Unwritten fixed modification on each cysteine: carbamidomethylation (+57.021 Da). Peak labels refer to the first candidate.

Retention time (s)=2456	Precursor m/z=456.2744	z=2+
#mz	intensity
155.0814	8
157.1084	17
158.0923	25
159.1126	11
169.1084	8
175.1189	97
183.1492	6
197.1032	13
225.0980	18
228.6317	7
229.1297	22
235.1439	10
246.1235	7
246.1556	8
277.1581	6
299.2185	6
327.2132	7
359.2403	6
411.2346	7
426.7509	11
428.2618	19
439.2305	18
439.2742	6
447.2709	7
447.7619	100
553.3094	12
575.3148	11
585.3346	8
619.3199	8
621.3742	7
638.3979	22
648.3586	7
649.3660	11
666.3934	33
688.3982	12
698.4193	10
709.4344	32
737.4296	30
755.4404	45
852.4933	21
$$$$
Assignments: 175.1189 -> y1, 246.1556 -> y2, 359.2403 -> y3, 585.3346 -> y5, 698.4193 -> y6, 755.4404 -> y7, 327.2132 -> b3, 228.6317 -> b4(2+), 553.3094 -> b5, 277.1581 -> b5(2+), 666.3934 -> b6, 737.4296 -> b7, 157.1084 -> y1-H2O, 158.0923 -> y1-NH3, 229.1297 -> y2-NH3, 197.1032 -> b2-NH3, 439.2305 -> b4-NH3, 649.3660 -> b6-NH3, 299.2185 -> a3, 638.3979 -> a6, 709.4344 -> a7, 447.2709 -> prec-H2O(2+), 447.7619 -> prec-NH3(2+)
Proposed peptides:
* RGIEPLAR (99%)
Elemental formula: C39H70N14O11 | Calculated mass: 910.5348 Da | Matched intensity: 75% | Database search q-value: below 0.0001 | Species: Ruegeria pomeroyi

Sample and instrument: Organisms in this study: Alteromonas macleodii and Ruegeria pomeroyi DSS-3. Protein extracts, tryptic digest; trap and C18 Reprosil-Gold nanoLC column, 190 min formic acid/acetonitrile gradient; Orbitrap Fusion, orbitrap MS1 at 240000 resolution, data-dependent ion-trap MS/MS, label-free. Experimental condition: strain: DSS-3; material: cells; medium: glucose + acetate. The digestion used trypsin. For these measurements the instrument was Orbitrap Fusion.